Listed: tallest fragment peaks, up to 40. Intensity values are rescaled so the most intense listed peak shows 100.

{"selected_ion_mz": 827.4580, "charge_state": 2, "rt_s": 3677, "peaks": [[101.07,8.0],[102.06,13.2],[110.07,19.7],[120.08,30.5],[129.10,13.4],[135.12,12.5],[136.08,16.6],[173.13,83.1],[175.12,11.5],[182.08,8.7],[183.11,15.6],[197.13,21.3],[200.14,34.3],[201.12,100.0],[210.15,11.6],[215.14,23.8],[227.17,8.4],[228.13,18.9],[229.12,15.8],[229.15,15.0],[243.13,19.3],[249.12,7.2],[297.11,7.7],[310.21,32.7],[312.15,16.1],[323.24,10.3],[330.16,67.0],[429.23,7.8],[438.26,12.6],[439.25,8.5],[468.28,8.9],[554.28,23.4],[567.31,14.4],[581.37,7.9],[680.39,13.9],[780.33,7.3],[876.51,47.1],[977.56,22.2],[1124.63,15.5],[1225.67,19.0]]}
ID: SLEVTFTPVIEDIGK(+6.02)
Certainty: confident
Mods: a heavy SILAC label on K15
Mass error: +2.8 ppm
Intensity explained: 78%
Matched peaks:
- 102.06: imm(E)
- 120.08: imm(F)
- 135.12: y1-H2O
- 173.13: a2
- 183.11: b2-H2O
- 197.13: internal PV
- 201.12: b2
- 210.15: y2
- 215.14: internal LE-CO
- 229.12: internal EV
- 243.13: internal LE
- 249.12: internal TF
- 310.21: internal PVI
- 312.15: b3-H2O
- 323.24: y3
- 330.16: b3
- 429.23: b4
- 438.26: y4
- 439.25: internal PVIE
- 554.28: internal PVIED
- 567.31: y5
- 680.39: y6
- 876.51: y8
- 977.56: y9
- 1124.63: y10
- 1225.67: y11

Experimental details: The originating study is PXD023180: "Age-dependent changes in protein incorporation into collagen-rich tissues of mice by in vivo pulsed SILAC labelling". The sample analysed here came from Mus musculus. Sample conditions: treatment: pulsed SILAC heavy lysine diet. Enzyme used for proteolysis: trypsin. These are HCD spectra.